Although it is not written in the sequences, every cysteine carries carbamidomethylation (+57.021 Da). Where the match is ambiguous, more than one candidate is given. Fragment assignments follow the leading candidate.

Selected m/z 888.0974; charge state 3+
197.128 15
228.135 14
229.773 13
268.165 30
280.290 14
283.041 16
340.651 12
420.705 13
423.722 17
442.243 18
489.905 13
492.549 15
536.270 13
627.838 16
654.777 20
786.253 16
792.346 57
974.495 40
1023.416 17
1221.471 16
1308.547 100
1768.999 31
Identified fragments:
m/z 792.346: y7
m/z 1023.416: y9
m/z 1308.547: y12
m/z 654.777: y12^2
m/z 974.495: b9
m/z 197.128: internal PV
m/z 228.135: internal LN
m/z 268.165: internal PVA
Likeliest peptide: PATLNSYVQPVALPTSCAPAGTMCR [0.60]; anything else [0.40]
Observed mass: 2661.270 Da

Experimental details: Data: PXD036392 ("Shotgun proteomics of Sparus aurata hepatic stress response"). Sampled organism(s): Sparus aurata. Label-free shotgun proteomics of gilthead seabream liver to characterise the hepatic stress response. Three separate trials (overcrowding, repeated net handling with air exposure, and hypoxia) each compared a control group with a challenged group in triplicate tanks, with two fish sampled per tank. Conditions of this sample: material: liver; trial: overcrowding; time: 54 days. Enzymatic digestion was performed using trypsin. The mass spectrometer was Q Exactive.